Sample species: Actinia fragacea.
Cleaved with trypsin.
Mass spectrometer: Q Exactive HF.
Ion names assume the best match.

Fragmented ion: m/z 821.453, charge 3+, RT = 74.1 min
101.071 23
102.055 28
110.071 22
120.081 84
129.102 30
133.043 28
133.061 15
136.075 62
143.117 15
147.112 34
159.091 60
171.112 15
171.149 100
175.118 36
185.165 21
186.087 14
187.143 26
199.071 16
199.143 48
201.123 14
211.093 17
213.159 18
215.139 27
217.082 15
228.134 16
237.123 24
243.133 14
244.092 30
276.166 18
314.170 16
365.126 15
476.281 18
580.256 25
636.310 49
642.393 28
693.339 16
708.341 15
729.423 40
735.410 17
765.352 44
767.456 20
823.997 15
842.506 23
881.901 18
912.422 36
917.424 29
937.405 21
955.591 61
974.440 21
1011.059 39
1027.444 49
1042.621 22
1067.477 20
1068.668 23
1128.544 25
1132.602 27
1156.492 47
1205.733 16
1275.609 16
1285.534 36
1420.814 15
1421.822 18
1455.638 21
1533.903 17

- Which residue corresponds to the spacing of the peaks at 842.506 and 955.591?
  The gap comes to 113.085. The residue that fits is leucine or isoleucine (L/I), residue mass 113.084.

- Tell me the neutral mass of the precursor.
  Neutral mass: 2461.337 Da; formula: (m/z − 1.00728) × 3.

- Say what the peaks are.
  * 101.07 = imm Q
* 110.07 = imm H
* 171.15 = a2
* 175.12 = y1
* 199.14 = b2
* 244.09 = internal-GAD
* 314.17 = b3
* 642.39 = y6
* 729.42 = y7
* 767.46 = y14^2
* 824.00 = y15^2
* 842.51 = y8
* 955.59 = y9
* 1011.06 = y19^2
* 1068.67 = y10
* 1132.60 = y21^2
* 1205.73 = y11
* 1420.81 = y13
* 1421.82 = y13 isotope
* 1533.90 = y14

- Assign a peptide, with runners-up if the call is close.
  VVDQGADMILTNHILLSPVIASR
Match confidence: near certain, 99%
Other possibilities: none found
Likely interfering peptide: TYSC[+57.0215]TVQVAGLEEDFEC[+57.0215]SITR, 3+, precursor 822.37. Ions: y2 276.17, y4 476.28, y5 636.31, y6 765.35, y7 912.42, y8 1027.44, b10 1067.48, y9 1156.49, y10 1285.53, y12 1455.64